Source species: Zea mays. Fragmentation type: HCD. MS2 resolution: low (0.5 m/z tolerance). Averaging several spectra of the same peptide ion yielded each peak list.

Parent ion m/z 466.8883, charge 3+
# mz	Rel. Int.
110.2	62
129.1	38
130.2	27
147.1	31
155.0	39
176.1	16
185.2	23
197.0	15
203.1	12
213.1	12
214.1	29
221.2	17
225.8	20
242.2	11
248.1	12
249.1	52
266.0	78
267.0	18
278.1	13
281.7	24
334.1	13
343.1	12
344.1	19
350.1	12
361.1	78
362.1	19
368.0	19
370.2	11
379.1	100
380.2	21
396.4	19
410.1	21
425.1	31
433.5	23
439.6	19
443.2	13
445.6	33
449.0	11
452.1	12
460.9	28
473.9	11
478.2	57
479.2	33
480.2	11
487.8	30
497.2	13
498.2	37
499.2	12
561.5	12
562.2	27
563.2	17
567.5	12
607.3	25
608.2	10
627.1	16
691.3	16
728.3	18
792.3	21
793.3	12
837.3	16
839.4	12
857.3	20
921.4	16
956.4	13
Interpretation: HQIVETEHM(ox)MK (95%)
PTMs: oxidation on M9
Chemical formula: C58H95N17O19S2
Intensity explained: 46%
Backbone bonds with an ion: 8 of 10
Residues the ladder does not order: H1-Q2, T6-E7
Annotated peaks:
379.1: b(3)
361.1: b(3)-H2O
266.0: b(2)
478.2: b(4)
129.1: y(1)-H2O
147.1: y(1)
425.1: y(3)
487.8: b(8)(2+)
562.2: y(4)
607.3: b(5)
281.7: y(4)(2+)
410.1: b(7)-H2O(2+)
792.3: y(6)
380.2: b(3) iso1
837.3: b(7)
921.4: y(7)
278.1: y(2)
213.1: y(3)(2+)
248.1: b(2)-H2O
561.5: b(9)(2+)
793.3: y(6) iso1
567.5: y(9)(2+)
608.2: b(5) iso1